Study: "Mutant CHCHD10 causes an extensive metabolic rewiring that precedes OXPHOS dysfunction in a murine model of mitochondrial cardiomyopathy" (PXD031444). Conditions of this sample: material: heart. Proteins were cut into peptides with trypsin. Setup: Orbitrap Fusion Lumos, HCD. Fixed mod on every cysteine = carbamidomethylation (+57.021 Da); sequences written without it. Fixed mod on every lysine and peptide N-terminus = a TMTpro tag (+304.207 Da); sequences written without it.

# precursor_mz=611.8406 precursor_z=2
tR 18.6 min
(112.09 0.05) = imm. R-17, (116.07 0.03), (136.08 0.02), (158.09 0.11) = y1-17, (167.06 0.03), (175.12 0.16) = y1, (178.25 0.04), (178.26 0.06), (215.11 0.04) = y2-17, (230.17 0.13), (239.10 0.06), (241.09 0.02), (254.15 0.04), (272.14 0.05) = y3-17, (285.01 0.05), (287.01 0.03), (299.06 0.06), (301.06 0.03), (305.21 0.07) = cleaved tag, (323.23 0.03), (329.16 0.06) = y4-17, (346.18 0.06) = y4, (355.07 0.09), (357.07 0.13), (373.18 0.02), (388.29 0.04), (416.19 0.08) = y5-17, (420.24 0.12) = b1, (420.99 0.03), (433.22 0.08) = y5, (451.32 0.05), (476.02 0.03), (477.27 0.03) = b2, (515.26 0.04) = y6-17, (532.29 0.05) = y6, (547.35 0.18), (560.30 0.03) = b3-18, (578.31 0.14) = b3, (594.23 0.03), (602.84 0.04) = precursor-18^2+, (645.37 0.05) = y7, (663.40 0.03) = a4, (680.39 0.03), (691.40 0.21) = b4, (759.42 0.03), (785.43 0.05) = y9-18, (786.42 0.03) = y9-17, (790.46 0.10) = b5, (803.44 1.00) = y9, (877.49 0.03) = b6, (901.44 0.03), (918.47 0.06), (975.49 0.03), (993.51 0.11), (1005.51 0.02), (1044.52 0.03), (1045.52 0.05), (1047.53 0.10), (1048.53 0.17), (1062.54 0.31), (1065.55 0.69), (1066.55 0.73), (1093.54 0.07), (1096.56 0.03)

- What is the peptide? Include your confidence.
  1. DGTLVSGGGR (prob. 99%)

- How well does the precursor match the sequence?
  Theoretical m/z = 611.8392, thus error = +2.3 ppm.